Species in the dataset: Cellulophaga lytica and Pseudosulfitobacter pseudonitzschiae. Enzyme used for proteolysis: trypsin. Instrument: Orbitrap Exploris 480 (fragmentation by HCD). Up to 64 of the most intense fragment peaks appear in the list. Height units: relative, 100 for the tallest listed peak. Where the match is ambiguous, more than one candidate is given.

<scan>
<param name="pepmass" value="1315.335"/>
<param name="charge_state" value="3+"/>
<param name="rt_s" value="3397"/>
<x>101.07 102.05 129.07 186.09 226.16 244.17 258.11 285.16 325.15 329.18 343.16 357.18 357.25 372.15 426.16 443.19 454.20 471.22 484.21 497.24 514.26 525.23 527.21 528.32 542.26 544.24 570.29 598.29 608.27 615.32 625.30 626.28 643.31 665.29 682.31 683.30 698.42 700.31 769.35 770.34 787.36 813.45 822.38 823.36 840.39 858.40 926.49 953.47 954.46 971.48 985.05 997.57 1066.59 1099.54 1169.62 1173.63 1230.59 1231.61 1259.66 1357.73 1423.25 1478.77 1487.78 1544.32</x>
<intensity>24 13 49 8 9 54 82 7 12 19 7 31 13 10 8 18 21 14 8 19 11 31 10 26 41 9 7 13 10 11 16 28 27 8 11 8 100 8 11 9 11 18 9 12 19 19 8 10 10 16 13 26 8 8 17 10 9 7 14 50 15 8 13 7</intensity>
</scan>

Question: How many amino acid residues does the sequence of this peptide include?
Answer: Peptide length = 39 residues.

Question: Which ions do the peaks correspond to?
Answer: 244.17: y2 +PK | 357.25: y3 +L | 528.32: y5 +GN | 698.42: y7 +GL | 813.45: y8 +D | 997.57: y10 +AI | 1169.62: y12 +GD | 985.05: y19(2+) | 1066.59: y20(2+) +Y | 1173.63: y22(2+) +DV | 1259.66: y24(2+) +GD | 1357.73: y26(2+) +PV | 129.07: b2 +GA | 258.11: b3 +E | 357.18: b4 +V | 471.22: b5 +N | 542.26: b6 +A | 643.31: b7 +T | 787.36: b9 +GS | 858.40: b10 +A | 971.48: b11 +I | 1099.54: b12 +Q | 1230.59: b13 +M | 226.16: y2-18 | 454.20: b5-17 | 525.23: b6-17 | 625.30: b7-18 | 626.28: b7-17 | 682.31: b8-18 | 683.30: b8-17 | 769.35: b9-18 | 770.34: b9-17 | 840.39: b10-18 | 953.47: b11-18 | 954.46: b11-17 | 101.07: a2 | 329.18: a4 | 514.26: a6 | 186.09: internal-NA | 285.16: internal-VNA | 325.15: internal-EVN-18 | 343.16: internal-EVN | 484.21: internal-PVGDD | 102.05: immonium E

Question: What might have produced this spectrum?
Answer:
- GAEVNATGSAIQMPVGDDVYGRLFNVIGDAIDGLGNLPK | very high

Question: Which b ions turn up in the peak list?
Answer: b2, b3, b4, b5, b6, b7, b9, b10, b11, b12 and b13.

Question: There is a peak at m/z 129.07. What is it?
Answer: Assignment for m/z 129.07: b2, i.e. the first 2 residues (GA), charge 1+.

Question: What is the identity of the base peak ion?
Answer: The ion y7 gives the peak at m/z 698.42; it corresponds to the last 7 residues (GLGNLPK), charge 1+.

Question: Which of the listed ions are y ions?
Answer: y2, y3, y5, y7, y8, y10, y12, y19, y20, y22, y24 and y26.